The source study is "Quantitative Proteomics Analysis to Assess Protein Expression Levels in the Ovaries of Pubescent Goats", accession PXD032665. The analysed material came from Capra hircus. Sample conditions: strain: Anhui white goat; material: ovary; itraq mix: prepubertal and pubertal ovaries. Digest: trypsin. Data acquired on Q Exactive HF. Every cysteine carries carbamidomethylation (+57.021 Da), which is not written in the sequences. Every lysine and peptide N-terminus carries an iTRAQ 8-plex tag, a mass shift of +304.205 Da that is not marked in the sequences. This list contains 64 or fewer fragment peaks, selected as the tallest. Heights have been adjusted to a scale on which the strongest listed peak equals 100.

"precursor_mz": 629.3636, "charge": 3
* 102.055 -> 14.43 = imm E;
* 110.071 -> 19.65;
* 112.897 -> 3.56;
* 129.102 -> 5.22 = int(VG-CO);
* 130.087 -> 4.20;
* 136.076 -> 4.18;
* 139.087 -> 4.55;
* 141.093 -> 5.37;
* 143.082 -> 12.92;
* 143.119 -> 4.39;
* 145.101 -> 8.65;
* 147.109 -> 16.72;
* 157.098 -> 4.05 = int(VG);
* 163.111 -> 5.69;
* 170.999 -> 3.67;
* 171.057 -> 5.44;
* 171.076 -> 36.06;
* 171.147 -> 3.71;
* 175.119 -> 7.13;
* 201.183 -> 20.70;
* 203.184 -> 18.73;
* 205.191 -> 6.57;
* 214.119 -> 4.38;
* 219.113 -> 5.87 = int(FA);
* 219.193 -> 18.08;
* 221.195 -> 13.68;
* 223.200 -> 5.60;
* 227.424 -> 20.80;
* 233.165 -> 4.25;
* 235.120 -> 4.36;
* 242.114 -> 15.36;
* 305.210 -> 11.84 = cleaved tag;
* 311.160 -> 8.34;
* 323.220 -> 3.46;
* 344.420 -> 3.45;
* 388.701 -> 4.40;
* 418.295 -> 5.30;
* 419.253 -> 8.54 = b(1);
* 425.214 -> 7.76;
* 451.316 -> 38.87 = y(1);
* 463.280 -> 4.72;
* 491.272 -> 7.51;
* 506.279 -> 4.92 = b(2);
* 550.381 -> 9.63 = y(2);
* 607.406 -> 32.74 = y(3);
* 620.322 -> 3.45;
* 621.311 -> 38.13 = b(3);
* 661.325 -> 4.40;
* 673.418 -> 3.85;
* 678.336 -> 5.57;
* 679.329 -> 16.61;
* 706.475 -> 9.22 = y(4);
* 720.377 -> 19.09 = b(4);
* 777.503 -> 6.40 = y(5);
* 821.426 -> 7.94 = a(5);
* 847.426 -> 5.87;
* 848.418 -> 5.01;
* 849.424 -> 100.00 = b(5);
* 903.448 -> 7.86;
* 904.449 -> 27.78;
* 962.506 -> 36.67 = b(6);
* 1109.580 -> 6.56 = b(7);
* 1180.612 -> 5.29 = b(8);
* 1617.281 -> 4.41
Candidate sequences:
1. NSDVEIFAVGVK [0.99]
PTMs: only the fixed ones
Precursor mass error: -4.3 ppm
Share of listed intensity explained: 47%
Organism: Capra hircus
Observed mass: 1885.069 Da
Order taken from the database: none